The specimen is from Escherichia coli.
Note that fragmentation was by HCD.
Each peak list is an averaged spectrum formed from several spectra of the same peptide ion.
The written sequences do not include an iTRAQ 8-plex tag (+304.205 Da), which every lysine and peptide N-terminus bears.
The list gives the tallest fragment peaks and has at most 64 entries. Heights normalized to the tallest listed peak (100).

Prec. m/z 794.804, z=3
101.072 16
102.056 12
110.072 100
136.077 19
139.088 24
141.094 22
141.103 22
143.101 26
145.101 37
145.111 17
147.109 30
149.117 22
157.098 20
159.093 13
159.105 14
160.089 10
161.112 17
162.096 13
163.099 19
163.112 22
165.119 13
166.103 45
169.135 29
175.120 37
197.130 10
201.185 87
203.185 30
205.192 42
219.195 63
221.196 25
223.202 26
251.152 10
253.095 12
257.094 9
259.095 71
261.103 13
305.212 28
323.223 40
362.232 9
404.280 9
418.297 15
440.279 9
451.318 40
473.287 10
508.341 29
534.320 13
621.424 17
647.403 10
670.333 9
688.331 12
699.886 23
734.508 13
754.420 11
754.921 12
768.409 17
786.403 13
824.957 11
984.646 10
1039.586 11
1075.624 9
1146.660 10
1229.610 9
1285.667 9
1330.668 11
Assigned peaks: E immonium 102.056 | H immonium 110.072 | tag ion 305.212 | b1 362.232 | y1 451.318 | y2 508.341 | b3 534.320 | y3 621.424 | b4 647.403 | b11^2 699.886 | y4 734.508 | b12^2 768.409 | b13^2 824.957 | y6 984.646 | b8 1075.624 | b9 1146.660
Peptide call: GTAISLVEAHDHLLLGK
Confidence in the match: 99%
Theoretical neutral mass: 2381.3892 Da
Intensity explained: 25%
Organism: Escherichia coli